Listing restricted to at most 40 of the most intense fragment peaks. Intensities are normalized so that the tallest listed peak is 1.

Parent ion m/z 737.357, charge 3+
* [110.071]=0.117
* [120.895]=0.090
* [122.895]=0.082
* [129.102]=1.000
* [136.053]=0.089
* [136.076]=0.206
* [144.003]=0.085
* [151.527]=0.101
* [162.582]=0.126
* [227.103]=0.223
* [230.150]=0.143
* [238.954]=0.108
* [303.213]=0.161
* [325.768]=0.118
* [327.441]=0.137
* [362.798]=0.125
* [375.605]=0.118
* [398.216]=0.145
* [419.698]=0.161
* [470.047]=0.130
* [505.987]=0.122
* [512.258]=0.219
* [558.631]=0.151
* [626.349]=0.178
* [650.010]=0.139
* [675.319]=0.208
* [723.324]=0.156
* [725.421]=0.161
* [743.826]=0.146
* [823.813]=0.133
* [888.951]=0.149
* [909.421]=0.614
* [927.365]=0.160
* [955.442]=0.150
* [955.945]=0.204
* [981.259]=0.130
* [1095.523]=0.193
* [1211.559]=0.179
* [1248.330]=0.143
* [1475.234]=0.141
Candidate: ATKPEVVM(+15.99)QDSVAYYNHNK - 99%
Calculated monoisotopic mass: 2209.0474 Da
Matched intensity: 50%
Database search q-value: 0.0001
Measured neutral mass: 2209.049 Da
Order taken from the database: A1-K3, P4-V6, M8-D10, S11-V12, H17-K19
Labelled peaks:
m/z 110.07: imm. H
m/z 129.10: y1-H2O
m/z 136.08: imm. Y
m/z 398.22: y3
m/z 419.70: y6++
m/z 512.26: y4
m/z 626.35: b6
m/z 675.32: y5
m/z 725.42: b7
m/z 909.42: y7
m/z 955.44: y16++
m/z 955.95: y16++ 13C
m/z 1095.52: y9

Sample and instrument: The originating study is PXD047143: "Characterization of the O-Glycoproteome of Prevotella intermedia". Species: Prevotella intermedia ATCC 25611 = DSM 20706. Sample conditions: strain: ATCC 25611. For digestion, trypsin was used. Tandem mass spectra were obtained on Orbitrap Fusion Lumos.